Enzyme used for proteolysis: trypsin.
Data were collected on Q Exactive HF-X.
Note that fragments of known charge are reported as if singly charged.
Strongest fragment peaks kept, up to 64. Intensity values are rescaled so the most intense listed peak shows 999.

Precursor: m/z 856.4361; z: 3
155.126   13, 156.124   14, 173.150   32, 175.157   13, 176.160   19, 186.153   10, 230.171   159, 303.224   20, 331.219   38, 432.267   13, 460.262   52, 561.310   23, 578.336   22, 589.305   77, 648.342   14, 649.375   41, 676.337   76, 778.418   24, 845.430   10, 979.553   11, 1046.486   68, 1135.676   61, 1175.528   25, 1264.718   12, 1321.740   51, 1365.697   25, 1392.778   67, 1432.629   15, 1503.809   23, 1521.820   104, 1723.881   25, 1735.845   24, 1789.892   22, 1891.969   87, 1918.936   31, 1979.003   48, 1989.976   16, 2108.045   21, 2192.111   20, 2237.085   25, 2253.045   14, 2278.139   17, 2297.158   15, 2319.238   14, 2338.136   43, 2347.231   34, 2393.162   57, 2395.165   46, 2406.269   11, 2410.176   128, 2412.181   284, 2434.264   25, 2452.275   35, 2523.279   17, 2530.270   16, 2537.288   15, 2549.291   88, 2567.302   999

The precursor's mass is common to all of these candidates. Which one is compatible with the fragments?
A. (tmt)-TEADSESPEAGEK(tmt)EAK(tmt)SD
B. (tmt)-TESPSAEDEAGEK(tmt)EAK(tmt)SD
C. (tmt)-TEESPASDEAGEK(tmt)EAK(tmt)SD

It's C: (tmt)-TEESPASDEAGEK(tmt)EAK(tmt)SD. Compare the matched b and y ions: 20 for A, 20 for B and 25 for C.

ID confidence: 0.99
Marked peaks: {"2567.302": "prec", "230.171": "intact tag", "1521.820": "y10", "1891.969": "y14", "589.305": "b3", "676.337": "b4", "1046.486": "b8", "1392.778": "y9", "1135.676": "y6", "460.262": "b2", "1321.740": "y8", "1979.003": "y15", "649.375": "y4", "331.219": "b1", "2347.231": "b16", "1918.936": "b14", "2434.264": "b17", "2237.085": "y17", "1723.881": "y12", "1175.528": "b9", "778.418": "y5", "1503.809": "y10-H2O", "561.310": "a3", "578.336": "y3", "1789.892": "b13", "2108.045": "y16", "303.224": "a1", "1989.976": "b15", "1432.629": "b12", "648.342": "a4", "2319.238": "a16", "432.267": "a2", "1264.718": "y7", "2406.269": "a17"}